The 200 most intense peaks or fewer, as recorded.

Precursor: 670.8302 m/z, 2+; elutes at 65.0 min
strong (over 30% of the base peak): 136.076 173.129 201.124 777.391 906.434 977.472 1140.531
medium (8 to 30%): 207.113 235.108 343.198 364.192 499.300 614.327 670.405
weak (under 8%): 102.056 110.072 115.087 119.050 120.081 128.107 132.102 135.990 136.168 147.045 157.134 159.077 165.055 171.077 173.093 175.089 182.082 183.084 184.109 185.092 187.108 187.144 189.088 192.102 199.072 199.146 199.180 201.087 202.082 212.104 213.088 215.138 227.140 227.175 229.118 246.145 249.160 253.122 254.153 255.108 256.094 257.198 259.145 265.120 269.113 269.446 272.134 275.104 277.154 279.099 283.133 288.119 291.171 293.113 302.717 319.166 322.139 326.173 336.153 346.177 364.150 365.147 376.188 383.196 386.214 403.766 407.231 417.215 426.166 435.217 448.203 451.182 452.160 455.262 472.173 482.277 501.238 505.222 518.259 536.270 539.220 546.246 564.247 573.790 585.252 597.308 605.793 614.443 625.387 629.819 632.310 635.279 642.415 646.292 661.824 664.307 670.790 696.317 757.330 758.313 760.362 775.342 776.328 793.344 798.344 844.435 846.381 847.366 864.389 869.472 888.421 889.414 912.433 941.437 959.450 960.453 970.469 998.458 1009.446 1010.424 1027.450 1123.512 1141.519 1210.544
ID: SLYAEYDRPNL
Probability correct: 0.99
Other possibilities: none close
Calculated mass: 1339.6408 Da
Error: +3.7 ppm
Cleavages seen: 9 of 10
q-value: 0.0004
From protein: Vacuolar protein sorting-associated protein 41 homolog (VPS41, P49754)
Peaks accounted for:
102.056  imm E
132.102  y1
136.076  imm Y
173.093  int. AE-CO
173.129  a2
184.109  int. PN-CO
201.087  int. AE
201.124  b2
207.113  int. YA-CO
212.104  int. PN
229.118  y2-NH3
235.108  int. YA
246.145  y2
249.160  int. LY-CO
265.120  int. EY-CO
272.134  int. DR
275.104  int. EY-H2O
277.154  int. LY
279.099  int. YD
293.113  int. EY
326.173  y3-NH3
343.198  y3
346.177  b3-H2O
364.150  int. YAE
364.192  b3
417.215  b4-H2O
482.277  y4-NH3
499.300  y4
614.327  y5
661.824  p-H2O++
760.362  y6-NH3
777.391  y6
888.421  y7-H2O
889.414  y7-NH3
906.434  y7
970.469  a8
977.472  y8
998.458  b8
1123.512  y9-NH3
1140.531  y9

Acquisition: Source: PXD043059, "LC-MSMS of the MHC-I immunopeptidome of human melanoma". The specimen is from Homo sapiens. Sample conditions: extract: MHC class I immunoprecipitated peptides. No protease step here; the peptides were measured undigested. Note that the instrument was orbitrap.